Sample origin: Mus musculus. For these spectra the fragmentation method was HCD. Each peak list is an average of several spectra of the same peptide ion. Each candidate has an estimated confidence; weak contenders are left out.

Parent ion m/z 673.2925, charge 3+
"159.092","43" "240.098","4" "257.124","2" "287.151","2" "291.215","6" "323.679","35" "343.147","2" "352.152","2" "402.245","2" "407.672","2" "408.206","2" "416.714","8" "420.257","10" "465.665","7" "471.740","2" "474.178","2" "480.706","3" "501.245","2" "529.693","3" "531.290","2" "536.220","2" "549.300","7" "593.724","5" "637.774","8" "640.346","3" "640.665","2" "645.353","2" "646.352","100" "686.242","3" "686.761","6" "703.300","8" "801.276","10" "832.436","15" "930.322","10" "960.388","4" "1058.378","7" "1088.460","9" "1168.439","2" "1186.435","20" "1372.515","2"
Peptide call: (itraq4)-TAS(ph)DSDEQQWPEEK(itraq4) (tentative, 40%) or (itraq4)-T(ph)ASDSDEQQWPEEK(itraq4) (speculative, 35%) or (itraq4)-TASDS(ph)DEQQWPEEK(itraq4) (speculative, 20%)
Species: Mus musculus
Peak assignments (top candidate): 291.215 = y1, 420.257 = y2, 549.300 = y3, 646.352 = y4, 323.679 = y4(2+), 832.436 = y5, 801.276 = b6, 930.322 = b7, 1058.378 = b8, 1186.435 = b9, 1372.515 = b10, 402.245 = y2-H2O, 531.290 = y3-H2O, 408.206 = y5-NH3(2+), 471.740 = y6-H2O(2+), 501.245 = b4-H3PO4, 703.300 = b6-H3PO4, 1088.460 = b9-H3PO4, 257.124 = int QQ, 159.092 = Imm-W